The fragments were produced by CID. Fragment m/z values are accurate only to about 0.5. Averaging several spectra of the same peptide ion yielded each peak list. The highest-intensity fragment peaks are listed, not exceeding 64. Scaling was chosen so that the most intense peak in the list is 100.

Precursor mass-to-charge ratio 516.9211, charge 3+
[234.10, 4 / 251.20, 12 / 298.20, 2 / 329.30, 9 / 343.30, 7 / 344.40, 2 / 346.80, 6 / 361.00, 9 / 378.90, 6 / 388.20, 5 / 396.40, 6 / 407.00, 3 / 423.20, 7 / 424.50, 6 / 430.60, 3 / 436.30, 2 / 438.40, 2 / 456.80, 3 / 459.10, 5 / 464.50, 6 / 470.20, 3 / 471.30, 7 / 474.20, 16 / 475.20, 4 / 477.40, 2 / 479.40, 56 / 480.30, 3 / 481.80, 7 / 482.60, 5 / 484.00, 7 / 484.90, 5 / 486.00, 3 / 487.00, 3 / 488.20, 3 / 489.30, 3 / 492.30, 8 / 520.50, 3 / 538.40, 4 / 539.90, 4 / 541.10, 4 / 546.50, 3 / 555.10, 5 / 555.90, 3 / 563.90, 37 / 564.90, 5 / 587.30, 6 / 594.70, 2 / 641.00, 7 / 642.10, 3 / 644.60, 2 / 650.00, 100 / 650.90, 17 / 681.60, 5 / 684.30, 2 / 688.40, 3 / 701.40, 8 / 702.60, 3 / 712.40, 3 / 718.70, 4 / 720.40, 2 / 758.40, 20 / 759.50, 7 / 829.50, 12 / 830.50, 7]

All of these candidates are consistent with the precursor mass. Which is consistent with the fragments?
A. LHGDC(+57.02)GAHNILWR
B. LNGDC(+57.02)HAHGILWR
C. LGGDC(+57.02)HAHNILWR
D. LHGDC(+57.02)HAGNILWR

The answer is LHGDC(+57.02)HAGNILWR, option D. The b and y ion matches total 14 for A, 8 for B, 10 for C and 18 for D.

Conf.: 99%
Assigned peaks: 474.20: y3 +LWR, 587.30: y4 +I, 701.40: y5 +N, 758.40: y6 +G, 829.50: y7 +A, 563.90: y9^2 +C(+57.02)H, 650.00: y11^2 +GD, 479.40: y12^3 +H, 251.20: b2 +LH, 423.20: b4 +GD, 361.00: b6^2 or y2, 475.20: y3 isotope, 702.60: y5 isotope, 759.50: y6 isotope, 830.50: y7 isotope